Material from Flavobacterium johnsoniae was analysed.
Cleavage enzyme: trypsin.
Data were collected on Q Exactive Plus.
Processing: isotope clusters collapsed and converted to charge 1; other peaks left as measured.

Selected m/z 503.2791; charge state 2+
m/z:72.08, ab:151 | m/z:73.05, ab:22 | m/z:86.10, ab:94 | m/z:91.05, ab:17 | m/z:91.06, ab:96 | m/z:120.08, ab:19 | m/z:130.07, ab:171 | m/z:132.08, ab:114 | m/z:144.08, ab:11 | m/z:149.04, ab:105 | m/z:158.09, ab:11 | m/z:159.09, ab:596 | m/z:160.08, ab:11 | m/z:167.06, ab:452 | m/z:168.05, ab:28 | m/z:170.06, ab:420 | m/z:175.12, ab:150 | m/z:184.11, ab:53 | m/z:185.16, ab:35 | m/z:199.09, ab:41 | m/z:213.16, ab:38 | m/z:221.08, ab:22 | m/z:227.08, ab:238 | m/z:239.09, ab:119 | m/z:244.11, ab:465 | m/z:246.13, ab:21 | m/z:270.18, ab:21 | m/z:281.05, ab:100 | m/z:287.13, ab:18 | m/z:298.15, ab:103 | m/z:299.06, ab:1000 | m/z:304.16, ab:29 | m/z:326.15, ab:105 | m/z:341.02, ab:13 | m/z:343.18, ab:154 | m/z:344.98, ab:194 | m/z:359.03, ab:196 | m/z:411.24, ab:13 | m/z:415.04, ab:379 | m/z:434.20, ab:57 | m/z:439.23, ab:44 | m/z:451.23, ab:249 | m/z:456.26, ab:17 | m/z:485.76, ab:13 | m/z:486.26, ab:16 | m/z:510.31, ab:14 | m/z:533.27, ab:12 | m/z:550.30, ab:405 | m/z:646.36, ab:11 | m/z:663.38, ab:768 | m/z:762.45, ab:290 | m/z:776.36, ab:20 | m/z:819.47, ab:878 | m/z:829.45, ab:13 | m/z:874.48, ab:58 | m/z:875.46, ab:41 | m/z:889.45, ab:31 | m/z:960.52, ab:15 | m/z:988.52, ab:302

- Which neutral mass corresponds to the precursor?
  (m/z − 1.00728) × 2 = 1004.544 Da.

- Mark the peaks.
  y1 175.12 | y2 304.16 | y3 451.23 | y4 550.30 | y5 663.38 | y6 762.45 | y7 819.47 | b2 244.11 | b3 343.18 | b4 456.26 | y1-NH3 158.09 | y2-NH3 287.13 | y3-NH3 434.20 | y4-NH3 533.27 | internal-VL-CO 185.16 | internal-VL 213.16 | internal-GVL 270.18 | immonium V 72.08 | immonium L/I 86.10 | immonium F 120.08 | immonium W 159.09

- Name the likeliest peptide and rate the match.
  WGVLVFER
Confidence: high, 99%

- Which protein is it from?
  Conserved repeat domain protein (Fjoh_3952, A5FCV7), residues 3129 to 3136.

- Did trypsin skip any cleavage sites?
  None were missed.

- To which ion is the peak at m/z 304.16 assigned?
  Peak m/z 304.16 -> y2: the last 2 residues (ER), charge 1+.